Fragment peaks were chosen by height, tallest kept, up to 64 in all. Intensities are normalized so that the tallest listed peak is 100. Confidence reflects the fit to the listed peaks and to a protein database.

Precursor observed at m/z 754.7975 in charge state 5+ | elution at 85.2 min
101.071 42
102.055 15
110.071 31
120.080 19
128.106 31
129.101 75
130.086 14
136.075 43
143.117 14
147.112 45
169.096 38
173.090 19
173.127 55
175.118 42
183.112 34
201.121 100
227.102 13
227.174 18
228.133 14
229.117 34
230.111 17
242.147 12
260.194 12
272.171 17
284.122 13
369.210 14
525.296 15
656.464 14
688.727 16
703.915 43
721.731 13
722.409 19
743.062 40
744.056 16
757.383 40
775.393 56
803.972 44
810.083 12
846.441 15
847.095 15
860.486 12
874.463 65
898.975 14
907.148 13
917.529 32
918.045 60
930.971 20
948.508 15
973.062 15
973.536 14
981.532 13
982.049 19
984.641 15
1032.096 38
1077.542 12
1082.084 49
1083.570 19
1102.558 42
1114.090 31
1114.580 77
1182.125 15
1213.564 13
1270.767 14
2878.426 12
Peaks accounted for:
y1 175.118
y15^2 930.971
y19^2 1114.090
y19^3 743.062
b5 525.296
b7 775.393
b8 874.463
b10 1102.558
y15-CH4SO^2 898.975
y19-CH4SO^2 1082.084
b3-H2O^2 169.096
b7-H2O 757.383
internal-PEG 284.122
Q immonium 101.071
E immonium 102.055
Y immonium 136.075
Suggested sequence: KPEGIYSVIDLQAEPAVVKELDRQM(ox)NLNESVLR [low]
Neutral mass: 3768.951 Da

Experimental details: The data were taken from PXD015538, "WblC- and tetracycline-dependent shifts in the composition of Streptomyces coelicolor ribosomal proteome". The sample is from Streptomyces coelicolor A3(2). Sample conditions: strain: A3(2); material: 70S ribosome fraction; genotype: wild type; treatment: untreated. Protein cleavage by trypsin. Mass spectrometer: Q Exactive. Fragmentation method: HCD.